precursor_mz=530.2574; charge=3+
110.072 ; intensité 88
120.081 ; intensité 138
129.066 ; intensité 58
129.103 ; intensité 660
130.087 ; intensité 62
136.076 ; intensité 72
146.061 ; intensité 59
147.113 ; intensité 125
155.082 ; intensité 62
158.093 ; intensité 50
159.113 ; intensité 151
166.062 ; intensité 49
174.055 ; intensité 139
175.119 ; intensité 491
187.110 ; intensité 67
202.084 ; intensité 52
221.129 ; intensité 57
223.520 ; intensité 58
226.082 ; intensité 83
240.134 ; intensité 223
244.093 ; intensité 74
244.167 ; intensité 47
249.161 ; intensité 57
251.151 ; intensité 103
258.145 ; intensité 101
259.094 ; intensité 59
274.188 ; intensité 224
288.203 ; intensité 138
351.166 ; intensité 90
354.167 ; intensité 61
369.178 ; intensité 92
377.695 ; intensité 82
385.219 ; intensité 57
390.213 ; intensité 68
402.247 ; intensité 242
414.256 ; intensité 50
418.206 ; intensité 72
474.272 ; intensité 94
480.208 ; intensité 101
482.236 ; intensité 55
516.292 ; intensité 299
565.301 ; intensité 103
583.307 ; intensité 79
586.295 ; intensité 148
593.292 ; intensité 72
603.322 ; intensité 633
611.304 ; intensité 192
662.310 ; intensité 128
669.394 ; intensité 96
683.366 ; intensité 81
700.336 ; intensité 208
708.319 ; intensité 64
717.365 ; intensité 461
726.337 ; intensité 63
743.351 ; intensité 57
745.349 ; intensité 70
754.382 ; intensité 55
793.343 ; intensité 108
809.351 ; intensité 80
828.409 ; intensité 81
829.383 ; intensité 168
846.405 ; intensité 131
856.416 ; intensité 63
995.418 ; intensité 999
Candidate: EKEELNENSNNIR
Probability correct: 99%
Modified residues: none; Elemental formula: C63H105N21O27; Explained intensity: 44%; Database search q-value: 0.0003; Source protein: Spindle pole body component 110 (SPC110, P32380); Organism: Saccharomyces cerevisiae; Residues whose order the peaks leave open: E1-K2, E3-N6
Marked peaks:
110.072 ; intensité 88 = n/a
120.081 ; intensité 138 = n/a
129.066 ; intensité 58 = n/a
129.103 ; intensité 660 = n/a
130.087 ; intensité 62 = n/a
136.076 ; intensité 72 = n/a
146.061 ; intensité 59 = n/a
147.113 ; intensité 125 = n/a
155.082 ; intensité 62 = n/a
158.093 ; intensité 50 = y1-NH3
159.113 ; intensité 151 = n/a
166.062 ; intensité 49 = n/a
174.055 ; intensité 139 = n/a
175.119 ; intensité 491 = y1
187.110 ; intensité 67 = n/a
202.084 ; intensité 52 = int. NS
221.129 ; intensité 57 = n/a
223.520 ; intensité 58 = n/a
226.082 ; intensité 83 = int. NE-H2O
240.134 ; intensité 223 = b2-H2O
244.093 ; intensité 74 = int. NE
244.167 ; intensité 47 = n/a
249.161 ; intensité 57 = n/a
251.151 ; intensité 103 = n/a
258.145 ; intensité 101 = b2
259.094 ; intensité 59 = int. EE
274.188 ; intensité 224 = n/a
288.203 ; intensité 138 = y2
351.166 ; intensité 90 = n/a
354.167 ; intensité 61 = n/a
369.178 ; intensité 92 = b3-H2O
377.695 ; intensité 82 = n/a
385.219 ; intensité 57 = y3-NH3
390.213 ; intensité 68 = n/a
402.247 ; intensité 242 = y3
414.256 ; intensité 50 = n/a
418.206 ; intensité 72 = n/a
474.272 ; intensité 94 = n/a
480.208 ; intensité 101 = n/a
482.236 ; intensité 55 = n/a
516.292 ; intensité 299 = y4
565.301 ; intensité 103 = n/a
583.307 ; intensité 79 = n/a
586.295 ; intensité 148 = y5-NH3
593.292 ; intensité 72 = n/a
603.322 ; intensité 633 = y5
611.304 ; intensité 192 = b5-H2O
662.310 ; intensité 128 = n/a
669.394 ; intensité 96 = n/a
683.366 ; intensité 81 = n/a
700.336 ; intensité 208 = y6-NH3
708.319 ; intensité 64 = n/a
717.365 ; intensité 461 = y6
726.337 ; intensité 63 = b6-NH3
743.351 ; intensité 57 = b6
745.349 ; intensité 70 = n/a
754.382 ; intensité 55 = n/a
793.343 ; intensité 108 = n/a
809.351 ; intensité 80 = n/a
828.409 ; intensité 81 = n/a
829.383 ; intensité 168 = y7-NH3
846.405 ; intensité 131 = y7
856.416 ; intensité 63 = n/a
995.418 ; intensité 999 = n/a

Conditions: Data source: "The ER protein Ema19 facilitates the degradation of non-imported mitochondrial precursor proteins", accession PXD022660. Organisms in this study: Chlamydomonas reinhardtii and Saccharomyces cerevisiae. Sample details: material: cell lysate; medium: full medium with 2% glucose; extract: GFP-Trap co-immunoprecipitation, on-bead tryptic digest. Protease for the digest: trypsin. Measured on Q Exactive HF. The peak lists were processed by MaxQuant, which moves fragments of known charge to their 1+ m/z.